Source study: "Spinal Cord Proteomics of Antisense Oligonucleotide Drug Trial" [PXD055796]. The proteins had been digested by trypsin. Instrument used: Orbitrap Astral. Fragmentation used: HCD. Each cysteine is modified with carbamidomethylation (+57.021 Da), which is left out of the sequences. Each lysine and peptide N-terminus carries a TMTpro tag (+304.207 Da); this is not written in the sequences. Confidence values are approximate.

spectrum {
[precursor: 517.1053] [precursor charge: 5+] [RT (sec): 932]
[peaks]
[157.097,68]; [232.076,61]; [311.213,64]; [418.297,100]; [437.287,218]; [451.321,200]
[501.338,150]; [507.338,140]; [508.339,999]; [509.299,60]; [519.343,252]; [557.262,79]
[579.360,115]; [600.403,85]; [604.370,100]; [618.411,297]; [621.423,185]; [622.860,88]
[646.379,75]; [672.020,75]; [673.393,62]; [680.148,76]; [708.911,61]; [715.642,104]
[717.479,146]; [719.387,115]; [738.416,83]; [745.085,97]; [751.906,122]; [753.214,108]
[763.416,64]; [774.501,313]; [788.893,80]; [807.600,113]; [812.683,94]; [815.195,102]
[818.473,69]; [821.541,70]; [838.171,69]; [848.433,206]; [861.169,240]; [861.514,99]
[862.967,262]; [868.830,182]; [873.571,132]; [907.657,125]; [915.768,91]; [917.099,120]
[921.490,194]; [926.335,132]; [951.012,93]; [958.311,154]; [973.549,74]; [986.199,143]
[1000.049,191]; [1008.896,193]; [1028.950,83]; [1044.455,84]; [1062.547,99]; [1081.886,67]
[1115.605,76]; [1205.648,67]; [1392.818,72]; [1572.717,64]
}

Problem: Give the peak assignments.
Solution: 451.321: y1, 508.339: y2, 621.423: y3, 311.213: y3++, 821.541: y5, 418.297: b1, 519.343: b2, 618.411: b3, 717.479: b4, 774.501: b5, 873.571: b6, 973.549: y17-H2O++, 501.338: b2-H2O, 600.403: b3-H2O, 861.169: precursor+++

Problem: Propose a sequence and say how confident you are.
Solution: ITVVGVGQVGMACAISILGK
Probability: 99%
Next best: none

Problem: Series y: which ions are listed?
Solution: y1, y2, y3 and y5.

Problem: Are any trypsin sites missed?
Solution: Missed sites: 0.